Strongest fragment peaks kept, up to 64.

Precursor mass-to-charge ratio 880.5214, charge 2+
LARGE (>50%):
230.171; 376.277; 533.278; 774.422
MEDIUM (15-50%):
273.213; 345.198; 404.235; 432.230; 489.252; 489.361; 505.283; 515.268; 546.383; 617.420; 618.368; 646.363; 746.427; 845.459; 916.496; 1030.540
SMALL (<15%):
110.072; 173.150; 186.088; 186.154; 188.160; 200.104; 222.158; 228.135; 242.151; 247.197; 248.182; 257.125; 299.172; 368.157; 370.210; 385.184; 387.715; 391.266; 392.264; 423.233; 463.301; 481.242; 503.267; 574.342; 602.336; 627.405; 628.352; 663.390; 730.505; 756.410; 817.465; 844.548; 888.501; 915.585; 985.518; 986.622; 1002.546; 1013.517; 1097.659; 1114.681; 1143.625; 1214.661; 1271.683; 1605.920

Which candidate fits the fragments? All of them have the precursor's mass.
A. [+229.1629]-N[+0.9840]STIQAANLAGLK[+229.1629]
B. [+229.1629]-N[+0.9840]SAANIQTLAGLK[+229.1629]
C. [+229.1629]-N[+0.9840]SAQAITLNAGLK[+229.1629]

The answer is [+229.1629]-N[+0.9840]STIQAANLAGLK[+229.1629], option A. Compare the matched b and y ions: 20 for A, 12 for B and 12 for C.

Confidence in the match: almost certain, 99%
Ions assigned: y1+ (376.277), y2+ (489.361), y3+ (546.383), y4+ (617.420), y5+ (730.505), y6+ (844.548), y7+ (915.585), y8+ (986.622), y9+ (1114.681), b1+ (345.198), b2+ (432.230), b3+ (533.278), b4+ (646.363), b5+ (774.422), b6+ (845.459), b7+ (916.496), b8+ (1030.540), b9+ (1143.625), b10+ (1214.661), b11+ (1271.683), y9-NH3+ (1097.659), b3-H2O+ (515.268), b4-H2O+ (628.352), b5-H2O+ (756.410), b8-NH3+ (1013.517), a2+ (404.235), a3+ (505.283), a4+ (618.368), a5+ (746.427), a6+ (817.465), a7+ (888.501), a8+ (1002.546), int AN (186.088), int QA (200.104), int NL (228.135), int IQ (242.151), int AAN (257.125), int ANL (299.172), int AANL (370.210), int QAAN (385.184), intact tag (230.171)